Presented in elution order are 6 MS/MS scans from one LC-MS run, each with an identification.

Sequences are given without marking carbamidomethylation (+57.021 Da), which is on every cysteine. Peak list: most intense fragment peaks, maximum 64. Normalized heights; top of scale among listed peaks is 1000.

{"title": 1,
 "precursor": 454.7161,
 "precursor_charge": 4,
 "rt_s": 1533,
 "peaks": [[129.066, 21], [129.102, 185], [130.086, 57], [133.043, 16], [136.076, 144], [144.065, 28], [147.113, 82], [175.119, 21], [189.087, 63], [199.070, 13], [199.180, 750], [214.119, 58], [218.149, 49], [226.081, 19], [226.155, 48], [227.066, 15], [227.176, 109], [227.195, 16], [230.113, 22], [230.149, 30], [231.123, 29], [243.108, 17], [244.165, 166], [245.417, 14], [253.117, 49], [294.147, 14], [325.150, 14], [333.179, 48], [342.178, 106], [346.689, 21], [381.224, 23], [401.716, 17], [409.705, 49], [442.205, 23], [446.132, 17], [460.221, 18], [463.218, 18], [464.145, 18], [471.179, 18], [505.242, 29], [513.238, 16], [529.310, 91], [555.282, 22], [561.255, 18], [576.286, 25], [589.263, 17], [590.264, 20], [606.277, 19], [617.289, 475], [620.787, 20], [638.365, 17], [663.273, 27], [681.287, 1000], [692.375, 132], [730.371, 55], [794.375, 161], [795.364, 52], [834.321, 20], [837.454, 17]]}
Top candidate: VNQYANECAQEKHPK
Confidence: 99%
Fragment assignments: y1-H2O (129.102) | y2 (244.165) | imm(Y) (136.076) | b3 (342.178) | y1 (147.113) | b2 (214.119) | y1-NH3 (130.086) | y2-H2O (226.155) | b4 (505.242) | b5 (576.286) | y3 (381.224) | y10²⁺ (620.787) | y7 (837.454) | y5 (638.365) | imm(C(cam)) (133.043) | b3-NH3 (325.150)

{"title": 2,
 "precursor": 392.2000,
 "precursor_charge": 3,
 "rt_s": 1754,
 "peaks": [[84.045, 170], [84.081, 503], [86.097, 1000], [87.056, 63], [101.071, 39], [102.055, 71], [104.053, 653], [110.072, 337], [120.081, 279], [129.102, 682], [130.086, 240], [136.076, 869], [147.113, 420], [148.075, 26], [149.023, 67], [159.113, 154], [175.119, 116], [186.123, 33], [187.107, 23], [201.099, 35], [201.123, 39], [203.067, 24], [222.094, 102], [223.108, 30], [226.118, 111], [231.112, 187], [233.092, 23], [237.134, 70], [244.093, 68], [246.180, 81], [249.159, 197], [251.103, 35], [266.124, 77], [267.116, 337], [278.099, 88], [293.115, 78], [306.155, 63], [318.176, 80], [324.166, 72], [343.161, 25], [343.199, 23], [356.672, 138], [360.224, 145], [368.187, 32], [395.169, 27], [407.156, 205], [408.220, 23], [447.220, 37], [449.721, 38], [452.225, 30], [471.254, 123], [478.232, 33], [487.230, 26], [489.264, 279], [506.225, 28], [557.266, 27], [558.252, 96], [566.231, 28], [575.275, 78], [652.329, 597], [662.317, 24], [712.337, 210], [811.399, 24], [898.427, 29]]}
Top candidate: LYSVHQEGNK
Confidence: 99%
Fragment assignments: imm(L/I) (86.097) | imm(Y) (136.076) | y1-H2O (129.102) | imm(K-NH3) (84.081) | y1 (147.113) | imm(H) (110.072) | y1-NH3 (130.086) | y6 (712.337) | a2 (249.159) | imm(E-H2O) (84.045) | y6²⁺ (356.672) | y5-NH3 (558.252) | y3 (318.176) | y5 (575.275) | internal-SVH (324.166) | imm(E) (102.055) | internal-SVH-H2O (306.155) | imm(N) (87.056) | imm(Q) (101.071) | y8²⁺ (449.721) | y4 (447.220) | internal-SVHQ (452.225) | y8 (898.427) | b9-NH3²⁺ (506.225) | internal-HQE (395.169) | y5-H2O (557.266) | internal-YSVH (487.230) | y7 (811.399)

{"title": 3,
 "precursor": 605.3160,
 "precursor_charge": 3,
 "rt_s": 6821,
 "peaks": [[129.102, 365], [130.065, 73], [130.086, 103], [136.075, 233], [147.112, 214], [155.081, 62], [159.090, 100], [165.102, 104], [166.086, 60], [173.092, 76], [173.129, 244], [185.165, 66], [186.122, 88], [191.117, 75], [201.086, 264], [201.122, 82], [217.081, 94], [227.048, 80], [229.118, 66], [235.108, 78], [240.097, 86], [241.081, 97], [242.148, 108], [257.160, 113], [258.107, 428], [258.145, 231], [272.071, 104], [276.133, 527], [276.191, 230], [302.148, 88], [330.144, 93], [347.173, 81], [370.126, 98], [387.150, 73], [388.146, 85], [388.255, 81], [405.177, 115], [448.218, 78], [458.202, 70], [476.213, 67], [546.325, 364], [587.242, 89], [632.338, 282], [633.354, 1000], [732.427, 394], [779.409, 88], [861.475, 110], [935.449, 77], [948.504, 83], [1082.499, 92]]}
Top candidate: GKFDLAFSSEVSGTLQK
Confidence: 99%
Fragment assignments: y6 (633.354) | y7 (732.427) | y1-H2O (129.102) | y5 (546.325) | b6 (632.338) | y2-NH3 (258.145) | y1 (147.112) | y2-H2O (257.160) | y8 (861.475) | internal-LQ (242.148) | y1-NH3 (130.086) | internal-SE (217.081) | b10 (1082.499) | b7 (779.409) | b2 (186.122) | y9 (948.504) | internal-DL-CO (201.122) | y3 (388.255) | internal-FS (235.108) | b4 (448.218) | b9-H2O (935.449) | internal-DL (229.118)

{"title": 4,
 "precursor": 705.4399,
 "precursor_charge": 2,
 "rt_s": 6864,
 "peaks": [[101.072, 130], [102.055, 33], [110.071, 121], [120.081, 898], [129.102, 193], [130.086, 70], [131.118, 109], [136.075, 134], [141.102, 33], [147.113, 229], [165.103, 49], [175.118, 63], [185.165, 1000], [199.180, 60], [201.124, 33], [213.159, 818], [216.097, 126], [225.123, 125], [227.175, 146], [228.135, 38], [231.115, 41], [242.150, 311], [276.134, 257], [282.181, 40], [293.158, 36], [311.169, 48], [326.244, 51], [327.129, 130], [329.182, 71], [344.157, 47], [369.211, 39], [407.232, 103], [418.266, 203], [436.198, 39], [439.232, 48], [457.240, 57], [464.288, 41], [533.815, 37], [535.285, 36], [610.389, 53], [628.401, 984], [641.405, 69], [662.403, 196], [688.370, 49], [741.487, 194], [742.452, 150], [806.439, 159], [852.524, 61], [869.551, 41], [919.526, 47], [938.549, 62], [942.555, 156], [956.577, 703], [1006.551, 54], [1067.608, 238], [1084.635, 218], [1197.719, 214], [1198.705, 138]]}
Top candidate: VIIQSQLPIGTLK
Confidence: 99%
Fragment assignments: a2 (185.165) | y6 (628.401) | b2 (213.159) | y9 (956.577) | internal-IQ (242.150) | y10-NH3 (1067.608) | y1 (147.113) | y10 (1084.635) | y11 (1197.719) | y4 (418.266) | y7 (741.487) | y1-H2O (129.102) | internal-II (227.175) | imm(Q) (101.072) | internal-QS (216.097) | internal-IQS (329.182) | y1-NH3 (130.086) | y8-NH3 (852.524) | internal-II-CO (199.180) | internal-IQSQ (457.240) | y6-H2O (610.389) | b3 (326.244) | internal-IQS-H2O (311.169) | internal-QSQ (344.157) | y8 (869.551) | internal-PIGT (369.211) | y10-H2O²⁺ (533.815)
Likely interfering peptide: GAFQSLTGLQM[+15.9949]LK [z=2] - b3 (276.134) | y3 (407.232) | y7 (806.439) | y8 (919.526)

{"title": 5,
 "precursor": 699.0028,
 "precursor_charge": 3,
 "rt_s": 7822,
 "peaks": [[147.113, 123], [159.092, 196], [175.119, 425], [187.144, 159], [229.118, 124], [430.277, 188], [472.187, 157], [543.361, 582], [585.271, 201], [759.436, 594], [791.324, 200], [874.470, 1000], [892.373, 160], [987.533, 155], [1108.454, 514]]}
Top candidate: GDRAEFDTSEIDSEIAALR
Confidence: 90%
Fragment assignments: y8 (874.470) | y7 (759.436) | y5 (543.361) | b10 (1108.454) | y1 (175.119) | b7 (791.324) | y4 (430.277) | b8 (892.373) | y9 (987.533) | internal-ID (229.118)

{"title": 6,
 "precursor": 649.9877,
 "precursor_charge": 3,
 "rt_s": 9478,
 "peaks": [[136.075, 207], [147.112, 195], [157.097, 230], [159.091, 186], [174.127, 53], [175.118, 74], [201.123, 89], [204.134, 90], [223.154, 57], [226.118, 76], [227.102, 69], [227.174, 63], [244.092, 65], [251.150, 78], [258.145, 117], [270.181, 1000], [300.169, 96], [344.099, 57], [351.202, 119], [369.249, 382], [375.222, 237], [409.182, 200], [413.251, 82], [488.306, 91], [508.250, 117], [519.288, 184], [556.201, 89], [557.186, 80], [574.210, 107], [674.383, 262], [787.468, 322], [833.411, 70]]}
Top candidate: QDENSICNSLLWLVEK
Confidence: 90%
Fragment assignments: y6 (787.468) | y5 (674.383) | y3 (375.222) | y1 (147.112) | imm(W) (159.091) | y2-H2O (258.145) | b5 (574.210) | y4 (488.306) | b5-H2O (556.201) | internal-LLW (413.251) | b5-NH3 (557.186) | b2 (244.092)

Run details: Peptides were generated by digestion with trypsin. MS/MS acquired on Q Exactive Plus.